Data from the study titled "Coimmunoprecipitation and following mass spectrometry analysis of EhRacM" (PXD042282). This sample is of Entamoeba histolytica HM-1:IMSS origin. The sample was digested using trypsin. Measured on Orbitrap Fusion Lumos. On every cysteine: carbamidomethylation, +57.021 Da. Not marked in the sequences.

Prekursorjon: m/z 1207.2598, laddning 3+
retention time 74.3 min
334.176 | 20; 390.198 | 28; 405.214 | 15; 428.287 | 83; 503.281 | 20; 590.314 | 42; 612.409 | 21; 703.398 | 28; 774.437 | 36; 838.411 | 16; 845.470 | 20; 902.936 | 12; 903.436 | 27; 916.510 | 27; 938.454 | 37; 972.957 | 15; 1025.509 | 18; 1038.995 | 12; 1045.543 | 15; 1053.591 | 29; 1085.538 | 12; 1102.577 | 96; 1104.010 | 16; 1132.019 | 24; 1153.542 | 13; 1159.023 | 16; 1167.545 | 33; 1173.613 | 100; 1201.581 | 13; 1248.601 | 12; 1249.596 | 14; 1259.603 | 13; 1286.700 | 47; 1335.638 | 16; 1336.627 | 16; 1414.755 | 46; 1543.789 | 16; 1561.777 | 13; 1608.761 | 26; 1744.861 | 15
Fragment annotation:
390.198: y4
503.281: y5
590.314: y6
703.398: y7
774.437: y8
845.470: y9
916.510: y10
1045.543: y11
1102.577: y12
1173.613: y13
1286.700: y14
1414.755: y16
1543.789: y17
1744.861: y19
1248.601: y26²⁺
334.176: b3
405.214: b4
1025.509: b10
838.411: b16²⁺
902.936: b17²⁺
938.454: b18²⁺
1038.995: b20²⁺
1132.019: b22²⁺
1167.545: b23²⁺
1259.603: b25²⁺
1085.538: y12-NH3
972.957: b19-H2O²⁺
1159.023: b23-NH3²⁺
1201.581: parent-NH3³⁺
Match: GIYAAGNQLHVHDLADEASNEGAIAGEAAALSLGGEK
P(correct): 99%
PTMs: none | Elemental formula: C154H243N45O56 | Share of listed intensity explained: 75% | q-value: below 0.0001 | Observed mass: 3618.758 Da | Order taken from the database: G1-Y3, A5-H10, H12-D16, S19-N20, G34-K37